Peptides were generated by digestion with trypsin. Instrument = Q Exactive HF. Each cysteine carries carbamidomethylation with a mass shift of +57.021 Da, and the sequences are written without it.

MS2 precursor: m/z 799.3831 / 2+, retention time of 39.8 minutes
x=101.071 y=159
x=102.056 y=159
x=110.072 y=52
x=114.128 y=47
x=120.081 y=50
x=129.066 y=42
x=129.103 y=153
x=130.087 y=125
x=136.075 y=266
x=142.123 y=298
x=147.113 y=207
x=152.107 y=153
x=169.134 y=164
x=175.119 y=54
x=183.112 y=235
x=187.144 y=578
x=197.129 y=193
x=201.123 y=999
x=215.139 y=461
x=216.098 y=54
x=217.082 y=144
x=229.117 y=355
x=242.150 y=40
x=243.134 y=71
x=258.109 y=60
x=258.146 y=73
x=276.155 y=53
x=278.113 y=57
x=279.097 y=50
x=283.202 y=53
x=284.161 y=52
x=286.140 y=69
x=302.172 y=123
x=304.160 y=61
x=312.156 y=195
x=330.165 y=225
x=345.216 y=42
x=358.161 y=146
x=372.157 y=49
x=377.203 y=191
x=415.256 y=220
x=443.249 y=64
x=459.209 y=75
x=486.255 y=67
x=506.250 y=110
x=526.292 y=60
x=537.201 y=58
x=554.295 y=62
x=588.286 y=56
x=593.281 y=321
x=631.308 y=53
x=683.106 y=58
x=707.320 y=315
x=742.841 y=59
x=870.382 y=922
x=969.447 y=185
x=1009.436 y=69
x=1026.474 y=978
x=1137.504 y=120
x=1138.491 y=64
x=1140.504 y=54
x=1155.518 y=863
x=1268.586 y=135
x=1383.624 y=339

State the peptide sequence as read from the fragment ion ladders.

Charge 2+ and m/z 799.3831 put the neutral mass of the precursor at 1596.752 Da.

y series, C-terminal residue first, counted from water plus a proton (19.018):
y1 147.113: +128.095 = K
y2 276.155: +129.042 = E
y3 377.203: +101.048 = T
y4 506.250: +129.047 = E
y5 593.281: +87.031 = S
y6 707.320: +114.039 = N
y7 870.382: +163.062 = Y
y8 969.447: +99.065 = V
y9 1026.474: +57.027 = G
y10 1155.518: +129.044 = E
y12 1383.624: +228.106 = a gap, perhaps D + L/I, or E + V, or M + P
Subtracting the last y ion from MH+: 214.13 = a gap, perhaps L/I + T

b ladder, read from the N-terminal end, beginning with a proton (1.007):
b2 215.139: +214.132 = a gap, perhaps L/I + T
b3 330.165: +115.026 = a gap consistent with D
b4 443.249: +113.084 = L/I

Together the steps give [214.132][115.026]LEGVYNSETEK, with each open stretch written as its mass. L is written for L/I.

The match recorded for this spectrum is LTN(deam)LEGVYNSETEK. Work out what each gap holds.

LT weighs 214.132, for the gap of 214.132.
N(deam) weighs 115.027, for the gap of 115.026.
Whole peptide: calculated 1596.752 Da, measured 1596.752.

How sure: secure
Peak labels: Imm-E 102.06, y1-H2O 129.10, y1-NH3 130.09, Imm-Y 136.08, y1 147.11, a2 187.14, b2-H2O 197.13, int(N(deam)L-CO) 201.12, b2 215.14, int(TN(deam)) 217.08, int(N(deam)L) 229.12, int(LE) 243.13, y2-H2O 258.15, y2 276.16, int(YN) 278.11, int(EGV) 286.14, a3 302.17, b3-H2O 312.16, b3 330.17, int(N(deam)LE) 358.16, y3 377.20, a4 415.26, b4 443.25, int(TN(deam)LE) 459.21, y4 506.25, y5 593.28, y6 707.32, y13^2 742.84, y7 870.38, y8 969.45, y9 1026.47, y10-H2O 1137.50, y10-NH3 1138.49, y10 1155.52, y12 1383.62